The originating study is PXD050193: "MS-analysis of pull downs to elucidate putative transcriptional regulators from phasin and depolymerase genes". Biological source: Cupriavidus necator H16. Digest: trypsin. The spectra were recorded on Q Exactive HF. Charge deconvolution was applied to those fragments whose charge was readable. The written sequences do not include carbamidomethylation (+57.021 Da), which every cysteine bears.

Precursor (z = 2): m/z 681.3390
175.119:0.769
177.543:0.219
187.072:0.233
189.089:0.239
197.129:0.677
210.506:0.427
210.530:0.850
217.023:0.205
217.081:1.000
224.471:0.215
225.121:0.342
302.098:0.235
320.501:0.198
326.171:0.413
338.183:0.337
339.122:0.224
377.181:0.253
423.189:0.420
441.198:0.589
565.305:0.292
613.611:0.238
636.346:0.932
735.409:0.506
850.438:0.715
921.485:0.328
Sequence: (-17.03)-QLTDADVANLYR (0.99)
Mods: cyclisation to pyroglutamate on the N-terminus
Precursor mass error: +0.8 ppm
Share of listed intensity explained: 74%
Cleavages seen: 9 of 11
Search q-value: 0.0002
Neutral mass: 1360.663 Da
Peak identities:
- y1, 175.119
- internal-DA, 187.072
- internal-TD-CO, 189.089
- a2, 197.129
- internal-TD, 217.081
- b2, 225.121
- internal-DAD, 302.098
- b3, 326.171
- y2, 338.183
- b4-H2O, 423.189
- b4, 441.198
- y4, 565.305
- y5, 636.346
- y6, 735.409
- y7, 850.438
- y8, 921.485